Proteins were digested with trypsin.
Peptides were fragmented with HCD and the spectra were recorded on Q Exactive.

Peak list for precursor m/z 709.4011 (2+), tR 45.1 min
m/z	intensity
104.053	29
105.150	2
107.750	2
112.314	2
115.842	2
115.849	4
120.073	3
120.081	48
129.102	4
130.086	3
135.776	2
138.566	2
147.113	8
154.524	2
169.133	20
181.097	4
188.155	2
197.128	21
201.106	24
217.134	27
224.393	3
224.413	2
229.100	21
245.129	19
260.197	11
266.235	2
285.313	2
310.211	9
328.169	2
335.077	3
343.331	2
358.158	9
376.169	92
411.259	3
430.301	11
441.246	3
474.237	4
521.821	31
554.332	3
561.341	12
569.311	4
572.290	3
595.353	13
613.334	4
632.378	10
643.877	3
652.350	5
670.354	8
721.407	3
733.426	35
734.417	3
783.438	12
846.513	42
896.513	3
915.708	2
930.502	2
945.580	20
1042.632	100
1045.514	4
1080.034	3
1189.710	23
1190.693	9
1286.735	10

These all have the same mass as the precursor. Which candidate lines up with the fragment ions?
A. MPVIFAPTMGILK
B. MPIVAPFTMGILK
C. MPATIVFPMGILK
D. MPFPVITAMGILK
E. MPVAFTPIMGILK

The peptide is MPFPVITAMGILK (D). Count the b and y ions that match: 12 for A, 11 for B, 11 for C, 17 for D and 11 for E.

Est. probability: 99%
Fragment annotation: M immonium at 104.053; F immonium at 120.081; y(1)-H2O at 129.102; y(1)-NH3 at 130.086; y(1) at 147.113; int PV-CO at 169.133; int PV at 197.128; a(2) at 201.106; int PF-CO at 217.134; b(2) at 229.100; int PF at 245.129; y(2) at 260.197; int PVI at 310.211; b(3)-H2O at 358.158; b(3) at 376.169; int PVIT at 411.259; y(4) at 430.301; int PFPV at 441.246; y(10)(2+) at 521.821; int PFPVI at 554.332; y(5) at 561.341; b(5) at 572.290; y(11)(2+) at 595.353; int PVITAM at 613.334; y(6) at 632.378; y(12)(2+) at 643.877; y(7) at 733.426; y(8) at 846.513; y(9) at 945.580; y(10) at 1042.632; b(10) at 1045.514; y(11) at 1189.710